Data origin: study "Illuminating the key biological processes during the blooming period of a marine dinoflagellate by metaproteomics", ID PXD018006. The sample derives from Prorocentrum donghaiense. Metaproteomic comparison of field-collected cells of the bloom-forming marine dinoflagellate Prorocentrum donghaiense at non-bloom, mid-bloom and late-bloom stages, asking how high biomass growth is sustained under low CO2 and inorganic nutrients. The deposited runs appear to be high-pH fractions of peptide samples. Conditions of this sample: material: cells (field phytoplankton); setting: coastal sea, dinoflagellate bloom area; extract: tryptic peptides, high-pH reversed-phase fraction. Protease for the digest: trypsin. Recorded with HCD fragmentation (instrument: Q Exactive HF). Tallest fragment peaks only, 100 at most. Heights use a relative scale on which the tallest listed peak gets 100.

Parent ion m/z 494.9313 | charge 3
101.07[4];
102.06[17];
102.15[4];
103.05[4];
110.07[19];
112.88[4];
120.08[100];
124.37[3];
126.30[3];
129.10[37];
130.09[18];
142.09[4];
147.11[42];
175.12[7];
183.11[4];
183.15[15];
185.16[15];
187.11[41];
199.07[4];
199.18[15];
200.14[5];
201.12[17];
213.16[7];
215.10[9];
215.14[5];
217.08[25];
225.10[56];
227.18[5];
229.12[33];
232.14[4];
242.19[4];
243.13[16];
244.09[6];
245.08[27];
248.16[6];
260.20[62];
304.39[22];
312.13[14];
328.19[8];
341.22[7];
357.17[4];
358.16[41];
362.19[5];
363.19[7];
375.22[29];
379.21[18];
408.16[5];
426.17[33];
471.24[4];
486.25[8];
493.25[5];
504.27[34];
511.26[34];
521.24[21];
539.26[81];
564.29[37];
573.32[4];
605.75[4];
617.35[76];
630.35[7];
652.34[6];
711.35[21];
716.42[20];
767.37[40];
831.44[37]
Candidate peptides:
#1 SHSGGILDVLEDLK | 99%
Modified residues: none | Chemical formula: C64H107N17O23 | Error: -0.3 ppm | Matched intensity: 75% | Backbone bonds with an ion: 11 of 13 | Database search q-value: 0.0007 | Stretches of unproven order: S1-H2
Ions assigned: imm(E) at 102.06 | imm(H) at 110.07 | y1-H2O at 129.10 | y1-NH3 at 130.09 | y1 at 147.11 | internal VL-CO at 185.16 | internal DV-CO at 187.11 | internal IL-CO at 199.18 | internal LD-CO at 201.12 | internal VL at 213.16 | internal DV at 215.10 | internal LE-CO at 215.14 | internal ED-CO at 217.08 | b2 at 225.10 | internal IL at 227.18 | internal LD at 229.12 | internal LE at 243.13 | internal ED at 245.08 | y2 at 260.20 | b3 at 312.13 | internal LDV at 328.19 | internal GGIL at 341.22 | internal LED at 358.16 | y3 at 375.22 | b5-H2O at 408.16 | b5 at 426.17 | internal LEDL at 471.24 | y4-H2O at 486.25 | y4 at 504.27 | a6 at 511.26 | b6-H2O at 521.24 | b6 at 539.26 | y5 at 617.35 | b7 at 652.34 | y6 at 716.42 | b8 at 767.37 | y7 at 831.44